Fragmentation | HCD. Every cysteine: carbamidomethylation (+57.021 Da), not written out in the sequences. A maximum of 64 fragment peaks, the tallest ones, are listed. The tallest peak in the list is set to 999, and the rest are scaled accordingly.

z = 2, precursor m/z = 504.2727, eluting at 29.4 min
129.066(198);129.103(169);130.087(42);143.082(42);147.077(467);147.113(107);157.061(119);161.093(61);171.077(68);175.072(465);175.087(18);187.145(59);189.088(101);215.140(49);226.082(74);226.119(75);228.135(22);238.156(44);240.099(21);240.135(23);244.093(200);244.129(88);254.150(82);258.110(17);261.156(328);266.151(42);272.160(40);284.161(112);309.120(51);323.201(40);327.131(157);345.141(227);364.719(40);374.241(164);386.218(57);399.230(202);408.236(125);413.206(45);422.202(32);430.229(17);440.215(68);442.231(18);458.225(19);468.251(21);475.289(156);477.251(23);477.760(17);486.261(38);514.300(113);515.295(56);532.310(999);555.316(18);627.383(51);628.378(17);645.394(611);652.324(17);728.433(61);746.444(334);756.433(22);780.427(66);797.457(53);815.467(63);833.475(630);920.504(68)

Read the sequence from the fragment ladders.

The precursor m/z of 504.2727 at charge 2+ translates to a neutral mass of 1006.531 Da.

y series, C-terminal end first, starting from the mass of water plus a proton (19.018):
y1 147.113: +128.095 = K
y2 261.156: +114.043 = N
y3 374.241: +113.085 = L/I
y4 475.289: +101.048 = T
y5 532.310: +57.021 = G
y6 645.394: +113.084 = L/I
y7 746.444: +101.050 = T
y8 833.475: +87.031 = S
y9 920.504: +87.029 = S
Step from the last y ion to MH+: 87.03 = S

The sequence assigned to this spectrum is SSSTLGTLNK, and its computed mass is 1006.529 Da. These steps cannot tell L from I.

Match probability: 0.99
Annotated peaks:
129.103  y1-H2O
130.087  y1-NH3
147.077  a2
147.113  y1
157.061  b2-H2O
161.093  int(ST-CO)
171.077  int(ST-H2O)
175.072  b2
187.145  int(TL-CO)
189.088  int(ST)
215.140  int(TL)
228.135  int(LN)
244.093  b3-H2O
244.129  y2-NH3
254.150  int(TLG-H2O)
261.156  y2
272.160  int(TLG)
323.201  y6^2+
345.141  b4-H2O
364.719  y7-H2O^2+
374.241  y3
408.236  y8-H2O^2+
458.225  b5-H2O
475.289  y4
514.300  y5-H2O
532.310  y5
627.383  y6-H2O
645.394  y6
728.433  y7-H2O
746.444  y7
815.467  y8-H2O
833.475  y8
920.504  y9